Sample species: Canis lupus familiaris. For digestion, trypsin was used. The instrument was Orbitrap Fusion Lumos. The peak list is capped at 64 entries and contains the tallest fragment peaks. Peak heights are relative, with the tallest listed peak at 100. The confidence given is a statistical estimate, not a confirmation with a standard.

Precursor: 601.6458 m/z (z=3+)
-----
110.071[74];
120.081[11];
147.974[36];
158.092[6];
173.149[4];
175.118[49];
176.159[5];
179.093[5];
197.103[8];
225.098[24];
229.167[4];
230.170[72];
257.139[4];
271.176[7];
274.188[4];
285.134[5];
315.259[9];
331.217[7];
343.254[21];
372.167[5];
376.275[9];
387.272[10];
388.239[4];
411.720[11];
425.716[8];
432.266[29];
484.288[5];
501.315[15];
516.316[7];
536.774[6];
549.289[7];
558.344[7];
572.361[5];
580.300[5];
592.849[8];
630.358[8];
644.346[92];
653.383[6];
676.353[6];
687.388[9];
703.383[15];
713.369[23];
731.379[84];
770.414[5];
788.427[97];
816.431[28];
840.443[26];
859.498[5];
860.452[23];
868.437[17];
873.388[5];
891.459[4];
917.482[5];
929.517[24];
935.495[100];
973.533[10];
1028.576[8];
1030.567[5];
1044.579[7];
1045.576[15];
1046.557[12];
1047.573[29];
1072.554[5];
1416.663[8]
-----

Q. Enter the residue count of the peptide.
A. The peptide has 14 residues.

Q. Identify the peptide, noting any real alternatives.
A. [TMT6plex]-TTPDSHFGTENVLR (0.99)

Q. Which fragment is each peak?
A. immonium H 110.07 | immonium F 120.08 | y1-17 158.09 | y1 175.12 | internal SH-28 197.10 | internal SH 225.10 | whole tag 230.17 | internal HF-28 257.14 | y2-17 271.18 | internal HF 285.13 | b1 331.22 | internal SHF 372.17 | y3 387.27 | b6-18^2 425.72 | b2 432.27 | y4-17 484.29 | y4 501.32 | y10^2 580.30 | y5 630.36 | b4 644.35 | a5 703.38 | b5-18 713.37 | b5 731.38 | y7-18 770.41 | y7 788.43 | a6 840.44 | b6 868.44 | y8-18 917.48 | y8 935.50 | y9 1072.55 | b11 1416.66

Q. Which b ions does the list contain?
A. b1, b2, b4, b5, b6 and b11.